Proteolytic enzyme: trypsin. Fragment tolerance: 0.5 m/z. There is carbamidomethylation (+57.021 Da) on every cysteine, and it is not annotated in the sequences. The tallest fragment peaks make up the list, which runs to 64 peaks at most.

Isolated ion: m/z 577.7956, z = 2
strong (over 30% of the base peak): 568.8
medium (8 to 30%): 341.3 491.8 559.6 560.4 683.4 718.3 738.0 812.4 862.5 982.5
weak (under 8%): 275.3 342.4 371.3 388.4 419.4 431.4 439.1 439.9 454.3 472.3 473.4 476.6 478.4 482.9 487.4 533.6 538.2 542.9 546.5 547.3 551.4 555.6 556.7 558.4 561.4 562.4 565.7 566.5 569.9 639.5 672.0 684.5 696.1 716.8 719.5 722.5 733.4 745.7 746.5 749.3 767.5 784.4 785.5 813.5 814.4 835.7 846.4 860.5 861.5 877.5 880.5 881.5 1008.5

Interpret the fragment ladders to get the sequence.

The neutral mass of the precursor (m/z 577.7956, 2+) is 1153.577 Da.

y ions, from the C-terminus, starting at water plus a proton (19.018):
y2 275.3: +256.3 = a mass that would fit K/Q + K/Q
y3 388.4: +113.1 = L/I
y4 487.4: +99.0 = V
y5 558.4: +71.0 = A
y6 718.3: +159.9 = C(+57.02)
y7 881.5: +163.2 = Y
y8 982.5: +101.0 = T
Intact peptide (MH+) less the final y ion: 172.1 = a gap consistent with A + T, or D + G

b ions in order from the N-terminus, measured from a proton (1.007):
b 767.5: +766.5 = residues not identified by this step
b 880.5: +113.0 = L/I
b 1008.5: +128.0 = K/Q
From the final b ion to the full peptide (MH+, water subtracted): 128.1 = K/Q

Putting the steps together: {172.1}TYCAVL(K/Q)(K/Q). This is not a full sequence. Mass does not tell L from I, so L stands for either.

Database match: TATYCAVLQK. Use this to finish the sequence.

172.1 Da is TA, whose residues add up to 172.085.
Whole peptide: calculated 1153.580 Da, measured 1153.577.

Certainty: 99%
Peak assignments:
y_2: 275.3
y_3-NH3: 371.3
y_3: 388.4
y_4: 487.4
y_8^2: 491.8
y_5: 558.4
p-H2O^2: 568.8
y_6: 718.3
y_6+i: 719.5
b_7-H2O: 749.3
b_7: 767.5
b_8-H2O: 862.5
b_8: 880.5
y_7: 881.5
y_8: 982.5
b_9: 1008.5